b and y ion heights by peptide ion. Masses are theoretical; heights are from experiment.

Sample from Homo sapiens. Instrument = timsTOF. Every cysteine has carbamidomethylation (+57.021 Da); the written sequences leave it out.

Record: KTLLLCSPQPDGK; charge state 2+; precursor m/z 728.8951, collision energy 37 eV
416.214	92.6 y4
456.318	26.7 b4
641.325	40.7 y6
728.357	70.4 y7
816.465	14.1 b7
888.388	51.1 y8
1001.472	70.4 y9
1041.576	28.1 b9
1114.556	100.0 y10
1227.640	33.3 y11

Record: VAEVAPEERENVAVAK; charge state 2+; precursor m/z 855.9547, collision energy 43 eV
300.155	100.0 b3
470.261	93.0 b5
487.324	53.0 y5
601.367	37.0 y6
886.510	45.0 y8
1110.543	35.0 b10
1241.648	26.0 y11
1312.686	72.0 y12
1394.691	43.0 b13
1493.759	52.0 b14
1564.797	42.0 b15

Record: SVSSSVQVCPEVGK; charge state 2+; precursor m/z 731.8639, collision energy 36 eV
274.140	61.2 b3
303.203	80.6 y3
361.172	44.2 b4
448.204	44.2 b5
529.298	93.0 y5
547.272	8.5 b6
675.331	45.0 b7
689.329	100.0 y6
774.399	34.9 b8
788.397	72.9 y7
916.456	83.0 y8
1015.524	42.6 y9
1102.556	72.9 y10
1189.588	34.9 y11
1276.620	49.6 y12
1316.615	30.2 b13

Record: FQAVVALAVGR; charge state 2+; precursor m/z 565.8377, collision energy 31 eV
276.134	100.0 b2
331.209	32.9 y3
347.171	32.3 b3
402.246	70.8 y4
446.240	42.1 b4
515.330	33.5 y5
545.308	34.8 b5
586.367	67.7 y6
685.436	80.5 y7
729.429	46.9 b7
784.504	71.3 y8
800.466	37.8 b8
855.541	76.8 y9
983.600	28.7 y10

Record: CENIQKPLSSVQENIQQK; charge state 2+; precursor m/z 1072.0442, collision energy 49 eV
275.171	100.0 y2
290.081	54.9 b2
516.314	67.2 y4
517.208	54.1 b4
630.357	49.2 y5
645.266	59.0 b5
773.361	55.8 b6
887.458	45.9 y7
1073.559	70.5 y9

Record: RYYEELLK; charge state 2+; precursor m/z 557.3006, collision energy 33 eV
260.197	64.4 y2
320.172	27.8 b2
373.281	51.9 y3
483.235	25.7 b3
502.324	19.9 y4
612.278	64.9 b4
741.320	60.7 b5
854.404	100.0 b6
967.488	33.0 b7

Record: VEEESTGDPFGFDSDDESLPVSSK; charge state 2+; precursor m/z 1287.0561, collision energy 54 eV
229.118	98.8 b2
321.177	88.5 y3
487.203	64.4 b4
517.298	60.9 y5
574.235	39.1 b5
630.382	47.1 y6
675.283	93.1 b6
717.414	59.8 y7
847.332	100.0 b8
1091.453	78.2 b10
1278.570	34.5 y12

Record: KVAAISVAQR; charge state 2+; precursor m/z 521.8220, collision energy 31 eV
303.178	35.1 y2
370.245	25.6 b4
374.215	29.9 y3
473.283	25.1 y4
483.329	38.4 b5
560.315	83.4 y5
570.361	42.2 b6
669.429	33.2 b7
673.399	46.4 y6
740.466	19.0 b8
744.436	74.9 y7
815.473	100.0 y8
914.542	39.3 y9

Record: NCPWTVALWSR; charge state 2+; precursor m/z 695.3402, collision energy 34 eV
275.081	55.3 b2
372.134	39.0 b3
448.230	31.6 y3
558.213	22.4 b4
561.314	44.3 y4
632.352	63.6 y5
659.261	32.0 b5
731.420	23.7 y6
758.329	72.4 b6
832.468	100.0 y7
1018.547	57.9 y8
1115.600	81.6 y9
1128.530	22.4 b9

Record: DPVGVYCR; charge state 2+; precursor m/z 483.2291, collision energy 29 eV
369.177	44.6 b4
498.213	62.8 y3
597.281	39.2 y4
654.303	100.0 y5
753.371	62.8 y6

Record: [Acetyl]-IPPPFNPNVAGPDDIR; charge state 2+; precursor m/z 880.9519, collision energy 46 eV
288.203	65.4 y2
403.230	69.2 y3
447.260	100.0 b4
518.257	65.4 y4
743.368	85.9 y7
805.424	82.0 b7

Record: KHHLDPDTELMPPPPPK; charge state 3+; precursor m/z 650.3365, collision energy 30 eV
266.161	55.7 b2
403.220	43.6 b3
438.271	59.7 y4
537.254	48.3 b9(2+)
593.796	100.0 b10(2+)
631.331	61.8 b5
632.377	30.9 y6
659.316	32.9 b11(2+)
876.501	32.2 y8
1073.501	44.3 b9

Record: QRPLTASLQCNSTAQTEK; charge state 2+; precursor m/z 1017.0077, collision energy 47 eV
505.262	63.3 y4
576.299	81.6 y5
596.352	9.2 b5
995.563	49.0 b9
1155.594	52.1 b10
1166.511	21.4 y10
1356.669	100.0 b12

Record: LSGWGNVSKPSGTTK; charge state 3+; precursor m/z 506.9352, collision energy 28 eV
258.145	37.4 b3
403.224	19.6 y8(2+)
406.230	39.2 y4
444.224	32.3 b4
452.759	53.2 y9(2+)
493.262	27.9 y5
501.246	31.0 b5
538.291	100.0 y11(2+)
590.314	49.4 y6
631.330	44.3 y12(2+)
659.841	60.1 y13(2+)
686.846	69.0 b14(2+)
703.357	92.4 y14(2+)
714.357	19.6 b7
718.409	34.2 y7
805.441	75.3 y8
904.510	53.8 y9
1075.574	8.2 y11